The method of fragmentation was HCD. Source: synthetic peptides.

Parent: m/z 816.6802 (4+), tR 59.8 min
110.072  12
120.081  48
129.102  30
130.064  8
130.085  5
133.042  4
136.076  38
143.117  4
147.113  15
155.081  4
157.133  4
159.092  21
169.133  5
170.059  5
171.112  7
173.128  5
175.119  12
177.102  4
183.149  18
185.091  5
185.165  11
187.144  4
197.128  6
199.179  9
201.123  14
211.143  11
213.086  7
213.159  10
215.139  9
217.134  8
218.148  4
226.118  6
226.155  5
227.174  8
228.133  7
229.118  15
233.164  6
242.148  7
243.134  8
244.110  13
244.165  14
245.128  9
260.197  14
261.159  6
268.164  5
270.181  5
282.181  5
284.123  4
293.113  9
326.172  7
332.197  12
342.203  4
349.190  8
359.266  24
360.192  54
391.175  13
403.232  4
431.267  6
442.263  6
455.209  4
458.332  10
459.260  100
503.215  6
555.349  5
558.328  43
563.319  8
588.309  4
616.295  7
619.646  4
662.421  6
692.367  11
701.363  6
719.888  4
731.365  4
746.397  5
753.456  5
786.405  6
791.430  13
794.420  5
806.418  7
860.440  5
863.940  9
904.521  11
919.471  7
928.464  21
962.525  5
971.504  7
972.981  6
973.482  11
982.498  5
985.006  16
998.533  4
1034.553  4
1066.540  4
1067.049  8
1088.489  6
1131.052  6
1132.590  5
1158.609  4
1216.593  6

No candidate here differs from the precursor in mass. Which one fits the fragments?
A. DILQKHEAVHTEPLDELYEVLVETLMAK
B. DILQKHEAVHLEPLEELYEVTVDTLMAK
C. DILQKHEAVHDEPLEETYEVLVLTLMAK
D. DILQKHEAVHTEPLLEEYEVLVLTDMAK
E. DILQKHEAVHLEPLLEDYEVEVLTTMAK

A. Matched ions (b and y): 17 for A, 7 for B, 7 for C, 8 for D and 6 for E.

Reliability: confident
Fragment assignments:
- immonium H, 110.072
- y1-18, 129.102
- y1-17, 130.085
- immonium Y, 136.076
- y1, 147.113
- a2, 201.123
- y2, 218.148
- b2, 229.118
- internal-PLD, 326.172
- b3, 342.203
- y3, 349.190
- y5, 563.319
- y6, 692.367
- b12^2+, 701.363
- internal-PLDELY, 731.365
- y7, 791.430
- b14^2+, 806.418
- b15^2+, 863.940
- y8, 904.521
- b16-18^2+, 919.471
- b16^2+, 928.464
- b17^2+, 985.006
- b9, 1034.553
- b18^2+, 1066.540
- b18^2+ iso1, 1067.049
- b19^2+, 1131.052